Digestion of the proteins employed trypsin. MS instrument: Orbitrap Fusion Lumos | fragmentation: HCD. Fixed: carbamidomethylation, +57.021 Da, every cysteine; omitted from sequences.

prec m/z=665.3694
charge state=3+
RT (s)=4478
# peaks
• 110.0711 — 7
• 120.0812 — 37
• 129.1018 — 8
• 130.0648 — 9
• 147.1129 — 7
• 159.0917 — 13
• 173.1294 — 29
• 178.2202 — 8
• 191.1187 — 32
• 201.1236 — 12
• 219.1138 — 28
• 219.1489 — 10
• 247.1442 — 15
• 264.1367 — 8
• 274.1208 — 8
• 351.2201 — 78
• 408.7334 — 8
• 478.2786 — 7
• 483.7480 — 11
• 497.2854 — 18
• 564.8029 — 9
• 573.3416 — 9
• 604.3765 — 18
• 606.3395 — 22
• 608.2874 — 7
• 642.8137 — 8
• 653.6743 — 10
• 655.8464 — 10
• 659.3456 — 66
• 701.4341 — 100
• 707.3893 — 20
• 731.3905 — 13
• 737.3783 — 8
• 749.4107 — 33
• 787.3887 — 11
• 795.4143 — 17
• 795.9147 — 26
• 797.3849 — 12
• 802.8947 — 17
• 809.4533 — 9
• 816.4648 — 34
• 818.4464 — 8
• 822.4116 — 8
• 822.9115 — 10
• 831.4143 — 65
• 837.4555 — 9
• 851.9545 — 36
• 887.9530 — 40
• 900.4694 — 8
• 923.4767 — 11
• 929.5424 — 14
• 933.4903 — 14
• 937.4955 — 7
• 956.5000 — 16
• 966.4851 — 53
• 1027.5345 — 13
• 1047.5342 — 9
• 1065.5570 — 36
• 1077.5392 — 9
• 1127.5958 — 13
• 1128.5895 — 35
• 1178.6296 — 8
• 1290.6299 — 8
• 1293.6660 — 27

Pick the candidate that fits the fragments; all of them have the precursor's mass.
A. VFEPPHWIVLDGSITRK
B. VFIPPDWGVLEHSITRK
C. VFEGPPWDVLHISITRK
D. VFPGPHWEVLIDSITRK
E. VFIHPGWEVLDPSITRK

(E)
The b and y ion matches total 4 for A, 4 for B, 4 for C, 4 for D and 17 for E.

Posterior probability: 0.99
Fragment assignments: 110.07 is H immonium, 120.08 is F immonium, 129.10 is y1-18, 147.11 is y1, 159.09 is W immonium, 173.13 is internal-SI-28, 201.12 is internal-SI, 219.15 is a2, 247.14 is b2, 351.22 is y6^2+, 408.73 is y7^2+, 483.75 is b8^2+, 497.29 is b4, 604.38 is y5, 701.43 is y6, 749.41 is y13^2+, 795.91 is b14^2+, 809.45 is a7, 816.46 is y7, 837.46 is b7, 929.54 is y8, 966.49 is b8, 1047.53 is b9-18, 1065.56 is b9, 1178.63 is b10, 1293.67 is b11